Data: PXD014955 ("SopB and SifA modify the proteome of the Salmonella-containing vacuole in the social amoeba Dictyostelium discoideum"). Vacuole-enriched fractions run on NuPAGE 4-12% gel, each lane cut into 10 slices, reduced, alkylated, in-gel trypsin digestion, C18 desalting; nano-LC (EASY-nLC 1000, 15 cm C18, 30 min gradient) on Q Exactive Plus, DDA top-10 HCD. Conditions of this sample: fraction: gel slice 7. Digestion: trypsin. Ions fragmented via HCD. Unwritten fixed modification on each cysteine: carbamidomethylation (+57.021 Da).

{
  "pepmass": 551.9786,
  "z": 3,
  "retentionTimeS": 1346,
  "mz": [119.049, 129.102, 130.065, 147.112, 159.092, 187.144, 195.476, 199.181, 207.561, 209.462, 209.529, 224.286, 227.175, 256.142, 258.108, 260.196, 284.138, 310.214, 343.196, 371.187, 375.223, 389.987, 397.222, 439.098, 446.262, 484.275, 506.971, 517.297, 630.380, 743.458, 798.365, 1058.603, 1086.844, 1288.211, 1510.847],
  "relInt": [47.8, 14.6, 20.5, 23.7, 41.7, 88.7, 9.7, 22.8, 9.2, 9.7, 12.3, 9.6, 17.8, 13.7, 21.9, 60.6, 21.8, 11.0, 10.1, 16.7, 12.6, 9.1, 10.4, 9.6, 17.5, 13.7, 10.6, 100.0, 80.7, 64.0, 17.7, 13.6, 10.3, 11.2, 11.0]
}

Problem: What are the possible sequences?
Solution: TIGNEPWLLLAADIK - secure, 99%

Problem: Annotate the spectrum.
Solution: y1-H2O at 129.102, y1 at 147.112, imm. W at 159.092, a2 at 187.144, LL-CO internal at 199.181, LL internal at 227.175, PW-CO internal at 256.142, AAD internal at 258.108, y2 at 260.196, PW internal at 284.138, y3 at 375.223, PWL internal at 397.222, y4 at 446.262, y5 at 517.297, y6 at 630.380, y7 at 743.458

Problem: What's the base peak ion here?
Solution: The identity of the m/z 517.297 peak is y5: the last 5 residues (AADIK), charge 1+.